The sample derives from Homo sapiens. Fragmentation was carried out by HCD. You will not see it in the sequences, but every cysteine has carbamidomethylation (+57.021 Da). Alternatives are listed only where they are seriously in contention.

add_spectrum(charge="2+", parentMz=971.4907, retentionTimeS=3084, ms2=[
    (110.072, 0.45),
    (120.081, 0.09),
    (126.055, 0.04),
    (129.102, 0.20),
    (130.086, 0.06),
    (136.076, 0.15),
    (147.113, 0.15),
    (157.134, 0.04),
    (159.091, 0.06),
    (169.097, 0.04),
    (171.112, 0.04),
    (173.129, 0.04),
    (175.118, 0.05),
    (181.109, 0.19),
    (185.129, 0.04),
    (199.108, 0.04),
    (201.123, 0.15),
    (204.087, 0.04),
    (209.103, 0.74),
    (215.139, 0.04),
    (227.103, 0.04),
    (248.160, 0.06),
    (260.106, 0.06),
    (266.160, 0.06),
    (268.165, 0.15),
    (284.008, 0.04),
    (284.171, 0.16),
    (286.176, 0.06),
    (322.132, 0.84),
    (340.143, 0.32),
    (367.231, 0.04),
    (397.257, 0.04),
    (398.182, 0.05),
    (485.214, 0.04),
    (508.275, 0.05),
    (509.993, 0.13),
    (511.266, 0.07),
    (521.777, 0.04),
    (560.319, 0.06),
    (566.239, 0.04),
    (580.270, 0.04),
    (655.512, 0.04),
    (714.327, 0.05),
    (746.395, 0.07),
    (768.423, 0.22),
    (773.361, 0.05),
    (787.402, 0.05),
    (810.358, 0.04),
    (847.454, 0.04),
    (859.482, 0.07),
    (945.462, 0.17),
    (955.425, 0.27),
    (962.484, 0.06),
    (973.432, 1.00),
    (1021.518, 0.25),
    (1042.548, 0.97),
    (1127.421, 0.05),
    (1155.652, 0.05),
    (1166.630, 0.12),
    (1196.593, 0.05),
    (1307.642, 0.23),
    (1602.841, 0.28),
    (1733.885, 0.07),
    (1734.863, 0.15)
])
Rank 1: HAMPEEFLQLWYLHK (confident)
PTMs: none
Formula: C93H132N22O22S
Monoisotopic mass: 1940.9607 Da
Share of listed intensity explained: 49%
Protein: Alpha-N-acetylneuraminide alpha-2,8-sialyltransferase (ST8SIA1, Q92185)
Position in protein: 322-336
Organism: Homo sapiens
Neutral mass: 1940.967 Da
Order not fixed by the main ion series: H1-A2, P4-E5, E6-L8
Ion assignments:
* 110.07 = immonium H
* 120.08 = immonium F
* 129.10 = y1-H2O+
* 130.09 = y1-NH3+
* 136.08 = immonium Y
* 147.11 = y1+
* 159.09 = immonium W
* 181.11 = a2+
* 199.11 = internal PE-CO
* 209.10 = b2+
* 227.10 = internal PE
* 266.16 = y2-H2O+
* 284.17 = y2+
* 322.13 = b3-H2O+
* 340.14 = b3+
* 397.26 = y3+
* 560.32 = y4+
* 566.24 = b5+
* 746.40 = y5+
* 773.36 = b12++
* 859.48 = y6+
* 955.43 = b8+
* 962.48 = p-H2O++
* 1196.59 = b10+
* 1602.84 = y12+
* 1733.89 = y13+